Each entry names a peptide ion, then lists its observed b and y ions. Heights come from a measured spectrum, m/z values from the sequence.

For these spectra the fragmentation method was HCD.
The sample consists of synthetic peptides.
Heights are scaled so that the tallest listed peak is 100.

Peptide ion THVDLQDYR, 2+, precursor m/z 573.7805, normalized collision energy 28
175.119	4	y1
239.114	89	b2
338.182	100	y2
453.209	11	y3
523.257	33	y8 2+
566.293	5	b5
581.268	7	y4
694.352	21	y5
809.379	72	y6
908.447	90	y7

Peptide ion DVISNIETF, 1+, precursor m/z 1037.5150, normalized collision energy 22
215.103	3	b2
267.134	2	y2
328.187	12	b3
396.177	4	y3
415.219	5	b4
509.261	4	y4
529.262	26	b5
623.304	8	y5
642.346	100	b6
710.336	17	y6
771.388	42	b7
823.420	9	y7
872.436	36	b8

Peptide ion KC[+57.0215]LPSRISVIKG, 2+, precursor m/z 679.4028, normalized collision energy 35
204.134	81	y2
289.133	28	b2
317.218	14	y3
371.705	3	b6 2+
402.217	19	b3
471.763	22	b8 2+
503.319	3	y5
521.297	25	b9 2+
577.839	14	b10 2+
586.302	3	b5
615.355	3	y11 2+
641.887	8	b11 2+
742.403	8	b6
942.519	11	b8
956.589	100	y9
1041.587	50	b9
1069.673	42	y10
1154.671	56	b10
1229.703	36	y11

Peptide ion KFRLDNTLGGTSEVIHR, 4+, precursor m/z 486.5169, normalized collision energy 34
156.593	8	y2 2+
175.119	49	y1
213.135	13	y3 2+
262.669	12	y4 2+
312.178	60	y2
327.190	3	y5 2+
330.695	6	b5 2+
370.706	13	y6 2+
387.716	3	b6 2+
421.230	9	y7 2+
425.262	100	y3
438.240	19	b7 2+
449.741	5	y8 2+
478.251	24	y9 2+
494.782	11	b8 2+
523.293	5	b9 2+
524.330	62	y4
534.793	7	y10 2+
551.804	13	b10 2+
585.317	4	y11 2+
602.328	9	b11 2+
645.844	5	b12 2+
653.373	28	y5
660.383	4	b5
710.365	8	b13 2+
740.405	29	y6
774.426	5	b6
841.453	4	y7
875.473	8	b7
898.474	3	y8
955.496	11	y9
988.557	4	b8
1045.579	2	b9
1102.600	4	b10